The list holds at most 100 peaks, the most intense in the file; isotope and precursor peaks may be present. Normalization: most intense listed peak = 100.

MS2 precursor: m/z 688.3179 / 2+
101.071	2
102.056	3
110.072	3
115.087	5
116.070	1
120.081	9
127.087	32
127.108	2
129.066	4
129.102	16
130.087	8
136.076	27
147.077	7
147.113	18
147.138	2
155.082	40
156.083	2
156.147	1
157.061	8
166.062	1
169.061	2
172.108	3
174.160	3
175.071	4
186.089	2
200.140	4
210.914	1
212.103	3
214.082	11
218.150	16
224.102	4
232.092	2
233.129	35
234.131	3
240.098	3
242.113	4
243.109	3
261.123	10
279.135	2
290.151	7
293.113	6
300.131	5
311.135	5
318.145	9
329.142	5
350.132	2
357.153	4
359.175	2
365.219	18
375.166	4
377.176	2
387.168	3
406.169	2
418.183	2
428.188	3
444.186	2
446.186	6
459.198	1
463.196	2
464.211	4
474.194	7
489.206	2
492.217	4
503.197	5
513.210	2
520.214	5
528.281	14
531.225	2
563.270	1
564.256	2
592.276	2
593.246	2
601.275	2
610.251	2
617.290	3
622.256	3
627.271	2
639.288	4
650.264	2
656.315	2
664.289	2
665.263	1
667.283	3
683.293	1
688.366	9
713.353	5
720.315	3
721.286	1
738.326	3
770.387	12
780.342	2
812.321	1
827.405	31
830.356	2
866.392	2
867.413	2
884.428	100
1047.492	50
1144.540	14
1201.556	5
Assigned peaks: 147.113 y1+ +K, 218.150 y2+ +A, 365.219 y3+ +F, 528.281 y4+ +Y, 713.353 y6+ +GQ, 770.387 y7+ +G, 827.405 y8+ +G, 884.428 y9+ +G, 1047.492 y10+ +Y, 1144.540 y11+ +P, 1201.556 y12+ +G, 601.275 y12++, 175.071 b2+ +SS, 232.092 b3+ +G, 329.142 b4+ +P, 492.217 b5+ +Y, 129.102 y1-H2O+, 130.087 y1-NH3+, 200.140 y2-H2O+, 377.176 y7-NH3++, 867.413 y9-NH3+, 564.256 y11-NH3++, 157.061 b2-H2O+, 214.082 b3-H2O+, 311.135 b4-H2O+, 474.194 b5-H2O+, 531.225 b6-H2O+, 830.356 b10-H2O+, 147.077 a2+, 464.211 a5+, 127.087 internal GP-CO, 155.082 internal GP, 186.089 internal GQ, 224.102 internal SGP-H2O, 233.129 internal PY-CO, 242.113 internal SGP, 243.109 internal GGQ, 261.123 internal PY, 300.131 internal GGGQ, 318.145 internal GPY, 375.166 internal GPYG, 406.169 internal GGQY, 489.206 internal PYGGGG, 101.071 immonium Q, 120.081 immonium F, 136.076 immonium Y, 156.083 internal GP M+1, 234.131 internal PY-CO M+1
Match: SSGPYGGGGQYFAK 99%
Elemental formula: C62H86N16O20
Matched intensity: 80%
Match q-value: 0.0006
From protein: Heterogeneous nuclear ribonucleoprotein A1 (Hnrnpa1, P04256)
Organism: Rattus norvegicus
Neutral mass: 1374.621 Da
Residues the ladder does not order: G9-Q10

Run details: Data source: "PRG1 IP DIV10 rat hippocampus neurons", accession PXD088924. The sample was obtained from Rattus norvegicus. Sample conditions: material: primary hippocampal neurons, immunoprecipitate; time: 10 days in vitro. Cleaved with trypsin. The data come from Q Exactive HF-X. The software merged each recognised isotope cluster into one peak at charge 1.